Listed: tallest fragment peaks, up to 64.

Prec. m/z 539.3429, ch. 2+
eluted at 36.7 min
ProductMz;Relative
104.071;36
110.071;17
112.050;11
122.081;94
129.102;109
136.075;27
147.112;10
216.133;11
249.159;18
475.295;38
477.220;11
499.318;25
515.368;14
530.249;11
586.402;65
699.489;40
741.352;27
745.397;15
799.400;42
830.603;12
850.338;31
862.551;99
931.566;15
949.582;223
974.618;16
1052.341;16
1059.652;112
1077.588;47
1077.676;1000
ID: KSYLAVRLK, 99%
Modifications: none
Chemical formula: C50H88N14O12
Monoisotopic mass: 1076.6706 Da
Precursor mass error: +0.6 ppm
Protein's organism: Homo sapiens
Observed mass: 1076.671 Da
Residues whose order the peaks leave open: V6-L8
Peaks accounted for:
  1077.676 p
  949.582 y8
  129.102 y1-H2O
  862.551 y7
  586.402 y5
  699.489 y6
  475.295 y8^2
  136.075 immonium Y
  931.566 b8
  515.368 y4
  216.133 b2
  147.112 y1

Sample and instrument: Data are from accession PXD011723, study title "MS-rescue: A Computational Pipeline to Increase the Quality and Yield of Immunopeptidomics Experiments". The sample comes from Homo sapiens. Experimental condition: strain: Jurkat; material: cells; health: T-cell acute lymphoblastic leukemia; treatment: lysis with sodium deoxycholate; dose: 0.25% (w/v); extract: HLA class I immunoprecipitation (W6/32); fraction: pooled odd fractions. Was there a digestion step? No, the peptides were measured without protease treatment. Mass spectrometer: Orbitrap Fusion Lumos.